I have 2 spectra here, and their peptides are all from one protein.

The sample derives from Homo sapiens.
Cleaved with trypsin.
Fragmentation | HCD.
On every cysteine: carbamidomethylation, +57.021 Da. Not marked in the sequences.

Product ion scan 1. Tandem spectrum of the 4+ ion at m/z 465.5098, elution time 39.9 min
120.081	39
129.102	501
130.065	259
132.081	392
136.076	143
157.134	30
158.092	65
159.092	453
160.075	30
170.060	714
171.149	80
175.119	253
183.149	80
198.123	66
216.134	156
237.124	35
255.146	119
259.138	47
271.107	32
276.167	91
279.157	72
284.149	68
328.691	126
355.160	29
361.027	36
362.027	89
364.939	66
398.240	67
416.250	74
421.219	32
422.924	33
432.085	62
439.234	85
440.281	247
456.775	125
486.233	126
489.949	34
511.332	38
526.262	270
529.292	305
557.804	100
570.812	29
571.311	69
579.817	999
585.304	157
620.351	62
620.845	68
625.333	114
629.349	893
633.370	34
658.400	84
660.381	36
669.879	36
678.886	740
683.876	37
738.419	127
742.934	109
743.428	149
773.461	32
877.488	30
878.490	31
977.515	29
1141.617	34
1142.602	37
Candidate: WTSKVVTYRIVSYTR
Chance of being right: 99%
Explained peaks: imm Y 136.076, y1-NH3 158.092, imm W 159.092, y1 175.119, int SK-H2O 198.123, int SK 216.134, y2-NH3 259.138, y2 276.167, int TSKV 416.250, y3-H2O 421.219, y3 439.234, b4-NH3 486.233, y4 526.262, y8++ 529.292, y9-H2O++ 570.812, y9++ 579.817, b5-NH3 585.304, y10-H2O++ 620.351, y5 625.333, y10++ 629.349, y11-H2O++ 669.879, y11++ 678.886, y6 738.419, y12++ 742.934, y7-NH3 877.488, y7-NH3 isotope 878.490

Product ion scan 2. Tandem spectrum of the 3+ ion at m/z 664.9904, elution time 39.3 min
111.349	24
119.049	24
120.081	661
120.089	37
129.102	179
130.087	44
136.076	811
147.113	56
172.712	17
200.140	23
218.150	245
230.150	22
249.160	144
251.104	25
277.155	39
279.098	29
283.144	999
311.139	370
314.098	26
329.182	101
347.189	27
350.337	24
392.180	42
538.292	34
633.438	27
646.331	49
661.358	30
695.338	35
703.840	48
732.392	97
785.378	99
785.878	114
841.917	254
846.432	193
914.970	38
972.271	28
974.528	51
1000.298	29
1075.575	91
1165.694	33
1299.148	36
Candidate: FYLYDSETKNANSLEAK
Chance of being right: 99%
Explained peaks: imm F 120.081, y1-H2O 129.102, y1-NH3 130.087, imm Y 136.076, y1 147.113, y2-H2O 200.140, y2 218.150, int TK 230.150, int YL-CO 249.160, int YD-CO 251.104, int YL 277.155, int YD 279.098, a2 283.144, b2 311.139, y3-H2O 329.182, y3 347.189, int LYD 392.180, y10++ 538.292, y12++ 646.331, y6 661.358, y13-NH3++ 695.338, y13++ 703.840, y7 732.392, y14++ 785.378, y14++ isotope 785.878, y15++ 841.917, y8 846.432, y9 974.528, y10 1075.575

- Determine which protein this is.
  Matrilysin (MMP7, P09237).

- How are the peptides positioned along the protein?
  FYLYDSETKNANSLEAK (42-58), WTSKVVTYRIVSYTR (104-118).

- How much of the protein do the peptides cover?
  Coverage = 32/267 residues = 12%.